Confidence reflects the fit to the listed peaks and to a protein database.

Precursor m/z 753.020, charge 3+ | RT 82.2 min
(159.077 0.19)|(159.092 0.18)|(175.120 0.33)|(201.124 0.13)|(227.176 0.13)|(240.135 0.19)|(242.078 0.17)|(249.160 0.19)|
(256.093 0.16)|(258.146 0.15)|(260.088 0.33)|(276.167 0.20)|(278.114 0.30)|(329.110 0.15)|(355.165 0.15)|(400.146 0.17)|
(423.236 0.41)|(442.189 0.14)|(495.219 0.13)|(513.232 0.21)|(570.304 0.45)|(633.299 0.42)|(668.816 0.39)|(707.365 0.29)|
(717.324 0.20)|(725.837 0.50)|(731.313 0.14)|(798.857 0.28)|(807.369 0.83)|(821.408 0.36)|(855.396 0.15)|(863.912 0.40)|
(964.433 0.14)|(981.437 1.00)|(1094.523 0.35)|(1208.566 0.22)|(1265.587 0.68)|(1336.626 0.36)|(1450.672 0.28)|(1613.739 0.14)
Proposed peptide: ASDGSLLYNAGNIC[+57.0215]NHFFTR (99%)
Mods: carbamidomethylation on C14
Formula: C98H145N29O31S
Explained intensity: 90%
Backbone bonds with an ion: 15 of 19
Protein's organism: Homo sapiens
Precursor neutral mass: 2256.038 Da
Residues whose order the peaks leave open: A1-S2, D3-L6
Peak labels:
| m/z | ion |
|---|---|
| 159.08 | b(2) |
| 175.12 | y(1) |
| 201.12 | int SL |
| 227.18 | int LL |
| 240.14 | int GSL-H2O |
| 242.08 | int SDG-H2O |
| 256.09 | b(3)-H2O |
| 258.15 | int GSL |
| 260.09 | int SDG |
| 276.17 | y(2) |
| 278.11 | int YN |
| 400.15 | b(5)-H2O |
| 423.24 | y(3) |
| 513.23 | b(6)-H2O |
| 570.30 | y(4) |
| 633.30 | y(10)^2 |
| 668.82 | y(11)^2 |
| 707.37 | y(5) |
| 717.32 | y(12)-NH3^2 |
| 725.84 | y(12)^2 |
| 798.86 | y(13)-NH3^2 |
| 807.37 | y(13)^2 |
| 821.41 | y(6) |
| 855.40 | y(14)-NH3^2 |
| 863.91 | y(14)^2 |
| 981.44 | y(7) |
| 1094.52 | y(8) |
| 1208.57 | y(9) |
| 1265.59 | y(10) |
| 1336.63 | y(11) |
| 1450.67 | y(12) |
| 1613.74 | y(13) |

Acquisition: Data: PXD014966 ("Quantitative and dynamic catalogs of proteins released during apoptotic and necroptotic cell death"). The sample under study is from Homo sapiens. Urea denaturation and sonication, DTT reduction, iodoacetamide alkylation, LysC/trypsin overnight digestion, C18 StageTip cleanup; label-free LC-MS/MS on Orbitrap instruments. Recorded for this sample: time: 3 h; method: label-free. Proteolytic enzyme: trypsin. Fragmentation mode: HCD.